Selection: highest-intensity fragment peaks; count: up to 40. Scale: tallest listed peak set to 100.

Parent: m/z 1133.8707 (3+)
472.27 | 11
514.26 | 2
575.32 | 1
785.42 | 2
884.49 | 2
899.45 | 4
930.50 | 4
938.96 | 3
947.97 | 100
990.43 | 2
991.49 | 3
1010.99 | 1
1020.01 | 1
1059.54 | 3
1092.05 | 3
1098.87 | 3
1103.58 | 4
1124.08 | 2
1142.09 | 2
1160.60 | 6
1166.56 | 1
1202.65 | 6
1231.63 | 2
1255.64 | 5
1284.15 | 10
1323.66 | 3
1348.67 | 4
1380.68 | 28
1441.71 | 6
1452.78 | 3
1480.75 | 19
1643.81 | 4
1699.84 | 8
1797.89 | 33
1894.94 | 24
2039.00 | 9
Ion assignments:
1103.58,y10
1202.65,y11
1452.78,y13
1092.05,y19 2+
1255.64,y22 2+
1284.15,y23 2+
1348.67,y24 2+
1441.71,y26 2+
Top candidate: AESETGEEGPMVTE(cam)SDIQHIVSSWTGIPVEK - very low; alternatively AESETGEEGPMVTESD(cam)IQHIVSSWTGIPVEK - very low

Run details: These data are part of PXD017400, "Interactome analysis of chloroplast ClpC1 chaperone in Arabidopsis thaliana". Sample organism: Arabidopsis thaliana. The sample: material: rosette leaf, StrepTactin affinity eluate. The sample was digested using trypsin. Run on Q Exactive.